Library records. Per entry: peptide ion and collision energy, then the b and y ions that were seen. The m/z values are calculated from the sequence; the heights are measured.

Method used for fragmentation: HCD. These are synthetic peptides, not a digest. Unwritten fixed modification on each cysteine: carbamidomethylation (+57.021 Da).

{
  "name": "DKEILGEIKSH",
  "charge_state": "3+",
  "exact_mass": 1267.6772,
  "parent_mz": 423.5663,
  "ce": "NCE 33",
  "masses": [156.077,186.106,242.648,243.109,244.129,307.169,335.680,371.204,373.172,392.222,448.764,484.288,486.256,513.285,513.795,577.332,599.340,613.330,656.361,670.352,783.436,785.404],
  "heights": [100,3,61,99,30,5,46,80,49,47,11,46,55,10,6,2,4,11,7,64,23,5],
  "ann": ["y1","y3²⁺","y4²⁺","y2","b2","y5²⁺","y6²⁺","y3","b3","y7²⁺","y8²⁺","y4","b4","y9²⁺","b9²⁺","y10²⁺","b5","y5","b6","y6","y7","b7"]
}

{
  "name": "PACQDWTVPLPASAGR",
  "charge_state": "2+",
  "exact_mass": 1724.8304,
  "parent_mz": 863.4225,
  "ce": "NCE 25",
  "masses": [232.140,303.178,329.128,390.210,457.186,558.299,572.213,671.383,758.293,768.436,779.378,859.340,867.505,958.409,968.552,1154.632,1168.546,1269.659,1397.717],
  "heights": [3,2,9,4,8,27,20,2,11,100,5,10,21,26,22,13,8,8,3],
  "ann": ["y2","y3","b3","y4","b4","y6","b5","y7","b6","y8","y14²⁺","b7","y9","b8","y10","y11","b10","y12","y13"]
}

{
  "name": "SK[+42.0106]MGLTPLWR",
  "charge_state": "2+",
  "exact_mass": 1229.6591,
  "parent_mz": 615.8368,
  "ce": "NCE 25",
  "masses": [175.119,258.145,361.198,389.185,446.207,487.268,559.291,571.335,572.321,660.339,672.383,785.467,842.488,973.529],
  "heights": [4,85,5,26,6,2,8,36,10,8,29,8,66,100],
  "ann": ["y1","b2","y2","b3","b4","y8²⁺","b5","y4","y9²⁺","b6","y5","y6","y7","y8"]
}

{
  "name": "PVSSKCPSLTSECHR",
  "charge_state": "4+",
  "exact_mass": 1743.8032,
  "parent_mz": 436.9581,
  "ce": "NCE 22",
  "masses": [175.119,197.128,236.608,250.147,284.160,301.129,312.178,330.163,344.645,362.838,371.193,378.689,395.169,416.182,422.205,451.711,458.880,472.209,478.747,487.891,495.227,499.287,516.901,529.271,543.753,549.924,572.787,601.251,623.769,637.308,659.318,687.816,688.283,731.332,774.848,789.331,902.415,989.447],
  "heights": [3,16,10,1,2,2,5,18,5,15,2,1,8,13,4,6,4,11,3,5,6,7,100,2,55,29,2,4,6,2,2,2,9,2,2,6,1,1],
  "ann": ["y1","b2","y3²⁺","b5²⁺","b3","y4²⁺","y2","b6²⁺","y5²⁺","y9³⁺","b4","b7²⁺","y6²⁺","y10³⁺","b8²⁺","y7²⁺","y11³⁺","y3","b9²⁺","y12³⁺","y8²⁺","b5","y13³⁺","b10²⁺","y9²⁺","y14³⁺","b11²⁺","y4","y10²⁺","b12²⁺","b6","y11²⁺","y5","y12²⁺","y13²⁺","y6","y7","y8"]
}

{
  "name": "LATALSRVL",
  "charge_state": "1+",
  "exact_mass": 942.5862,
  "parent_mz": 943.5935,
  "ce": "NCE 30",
  "masses": [286.176,357.213,387.271,470.297,474.303,557.329,658.425,713.430,812.499,830.509],
  "heights": [15,39,7,20,9,8,11,89,46,100],
  "ann": ["b3","b4","y3","b5","y4","b6","y6","b7","b8","y8"]
}

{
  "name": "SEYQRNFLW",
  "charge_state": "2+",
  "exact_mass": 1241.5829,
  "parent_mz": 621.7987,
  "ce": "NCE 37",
  "masses": [205.097,217.082,318.181,332.656,380.145,389.678,463.212,465.250,508.204,579.293,664.305,735.394,778.348,863.452,925.416,1026.516,1038.500,1155.558],
  "heights": [100,62,23,3,6,6,10,3,3,22,36,22,92,24,98,57,43,2],
  "ann": ["y1","b2","y2","b5²⁺","b3","b6²⁺","b7²⁺","y3","b4","y4","b5","y5","b6","y6","b7","y7","b8","y8"]
}